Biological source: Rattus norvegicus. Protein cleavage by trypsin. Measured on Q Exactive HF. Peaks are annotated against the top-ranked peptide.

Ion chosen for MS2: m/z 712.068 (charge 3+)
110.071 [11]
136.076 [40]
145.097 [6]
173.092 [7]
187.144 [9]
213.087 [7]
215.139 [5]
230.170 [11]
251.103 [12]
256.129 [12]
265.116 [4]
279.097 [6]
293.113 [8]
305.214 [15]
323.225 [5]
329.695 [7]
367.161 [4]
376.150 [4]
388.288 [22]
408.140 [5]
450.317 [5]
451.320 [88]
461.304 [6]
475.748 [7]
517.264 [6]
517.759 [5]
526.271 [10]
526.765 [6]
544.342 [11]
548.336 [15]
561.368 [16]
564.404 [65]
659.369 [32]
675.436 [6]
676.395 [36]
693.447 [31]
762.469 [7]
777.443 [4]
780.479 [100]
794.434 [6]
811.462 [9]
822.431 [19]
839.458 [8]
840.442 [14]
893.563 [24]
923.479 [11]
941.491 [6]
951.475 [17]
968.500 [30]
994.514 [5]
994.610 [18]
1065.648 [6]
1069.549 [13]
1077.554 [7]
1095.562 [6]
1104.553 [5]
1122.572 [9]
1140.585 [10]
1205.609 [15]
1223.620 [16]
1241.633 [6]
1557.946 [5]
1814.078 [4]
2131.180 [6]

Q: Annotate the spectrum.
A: 451.320 [y1 +K[TMTpro]] | 564.404 [y2 +I] | 693.447 [y3 +E] | 780.479 [y4 +S] | 893.563 [y5 +L] | 994.610 [y6 +T] | 1065.648 [y7 +A] | 561.368 [b2 +QK[TMTpro]] | 676.395 [b3 +D] | 839.458 [b4 +Y] | 968.500 [b5 +E] | 1069.549 [b6 +T] | 1140.585 [b7 +A] | 1241.633 [b8 +T] | 675.436 [y3-18] | 762.469 [y4-18] | 544.342 [b2-17] | 659.369 [b3-17] | 329.695 [b3-18^2+] | 822.431 [b4-17] | 951.475 [b5-17] | 475.748 [b5-18^2+] | 526.271 [b6-18^2+] | 526.765 [b6-17^2+] | 1122.572 [b7-18] | 1223.620 [b8-18] | 811.462 [a4] | 145.097 [int. TA-28] | 173.092 [int. TA] | 187.144 [int. TL-28] | 215.139 [int. TL] | 251.103 [int. DY-28] | 265.116 [int. YE-28] | 279.097 [int. DY] | 293.113 [int. YE] | 408.140 [int. DYE] | 548.336 [int. K[TMTpro]D] | 840.442 [int. K[TMTpro]DYE] | 136.076 [Y immonium] | 305.214 [cleaved tag]

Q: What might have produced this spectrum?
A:
#1 QK[TMTpro]DYETATLSEIK[TMTpro]: 99%

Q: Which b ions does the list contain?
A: b2, b3, b4, b5, b6, b7 and b8.

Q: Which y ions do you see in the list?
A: y1, y2, y3, y4, y5, y6 and y7.

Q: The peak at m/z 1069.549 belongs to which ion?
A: Ion b6 is the peak at m/z 1069.549: the first 6 residues (QKDYET), charge 1+.

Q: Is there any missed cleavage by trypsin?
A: Yes, 1: after K2.